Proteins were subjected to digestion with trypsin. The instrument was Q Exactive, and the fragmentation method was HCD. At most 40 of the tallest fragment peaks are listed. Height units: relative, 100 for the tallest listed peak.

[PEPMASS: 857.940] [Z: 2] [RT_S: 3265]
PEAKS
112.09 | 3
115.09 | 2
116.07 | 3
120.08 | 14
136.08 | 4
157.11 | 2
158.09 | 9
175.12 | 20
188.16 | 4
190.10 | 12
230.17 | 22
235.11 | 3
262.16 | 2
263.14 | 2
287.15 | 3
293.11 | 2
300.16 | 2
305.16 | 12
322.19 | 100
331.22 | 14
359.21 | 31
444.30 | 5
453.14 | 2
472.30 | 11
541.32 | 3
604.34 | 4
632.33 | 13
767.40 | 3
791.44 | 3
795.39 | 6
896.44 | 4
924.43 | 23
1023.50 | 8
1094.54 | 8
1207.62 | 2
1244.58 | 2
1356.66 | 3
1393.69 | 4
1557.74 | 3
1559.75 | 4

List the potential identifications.
(tmt)-EIC(cam)YEVALADFR (prob. 99%)

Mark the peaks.
112.09,R-NH3 immonium
120.08,F immonium
136.08,Y immonium
157.11,y1-H2O
158.09,y1-NH3
175.12,y1
230.17,whole tag
293.11,YE internal
300.16,EVA internal
305.16,y2-NH3
322.19,y2
331.22,a1
359.21,b1
444.30,a2
453.14,C(cam)YE internal
472.30,b2
604.34,a3
632.33,b3
767.40,a4
791.44,y7
795.39,b4
896.44,a5
924.43,b5
1023.50,b6
1094.54,b7
1207.62,b8
1356.66,y11
1393.69,b10

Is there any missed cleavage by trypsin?
Zero missed sites.

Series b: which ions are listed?
b1, b2, b3, b4, b5, b6, b7, b8 and b10.

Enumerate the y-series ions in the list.
y1, y2, y7 and y11.

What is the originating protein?
Kinesin-like protein KIF1C (Kif1c, O35071), residues 754 to 765.